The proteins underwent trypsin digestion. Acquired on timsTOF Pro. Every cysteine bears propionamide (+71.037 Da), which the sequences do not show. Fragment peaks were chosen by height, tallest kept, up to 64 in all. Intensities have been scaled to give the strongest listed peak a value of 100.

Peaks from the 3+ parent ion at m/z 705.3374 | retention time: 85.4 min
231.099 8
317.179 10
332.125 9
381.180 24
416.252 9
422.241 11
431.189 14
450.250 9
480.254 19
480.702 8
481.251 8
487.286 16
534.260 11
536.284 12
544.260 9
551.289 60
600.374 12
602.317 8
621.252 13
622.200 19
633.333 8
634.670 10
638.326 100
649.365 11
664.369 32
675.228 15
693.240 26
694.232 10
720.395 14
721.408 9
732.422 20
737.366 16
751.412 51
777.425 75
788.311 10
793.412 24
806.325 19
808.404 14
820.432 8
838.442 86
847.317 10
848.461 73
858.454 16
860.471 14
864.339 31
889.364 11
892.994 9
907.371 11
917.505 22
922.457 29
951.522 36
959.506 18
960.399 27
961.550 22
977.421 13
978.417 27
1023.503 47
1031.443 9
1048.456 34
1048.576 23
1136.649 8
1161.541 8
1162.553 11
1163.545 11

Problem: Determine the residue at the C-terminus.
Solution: Lysine (K).

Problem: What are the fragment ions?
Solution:
ion	m/z
y3	381.180
y4	480.254
y5	551.289
y6	664.369
y7	793.412
y8	922.457
y9	1023.503
b5	622.200
b6	693.240
b7	806.325
b8	907.371
b9	978.417
y3-CH4SO	317.179
y4-CH4SO	416.252
y5-CH4SO	487.286
y5-NH3	534.260
y6-CH4SO	600.374
y8-CH4SO	858.454
y9-CH4SO	959.506
b6-H2O	675.228
b7-H2O	788.311
b8-H2O	889.364
b9-H2O	960.399

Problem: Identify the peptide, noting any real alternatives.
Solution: SEM[Oxidation]EEALTAITEELAVSM[Oxidation]K (confident)
Apparently also in the isolation window: YAEEQQDLALLSISTFQR, charge 3, m/z 704.71; its peaks: b5 621.252, y5 638.326, y6 751.412, y7 838.442, b7 864.339, y8 951.522, b8 977.421, b9 1048.456, b10 1161.541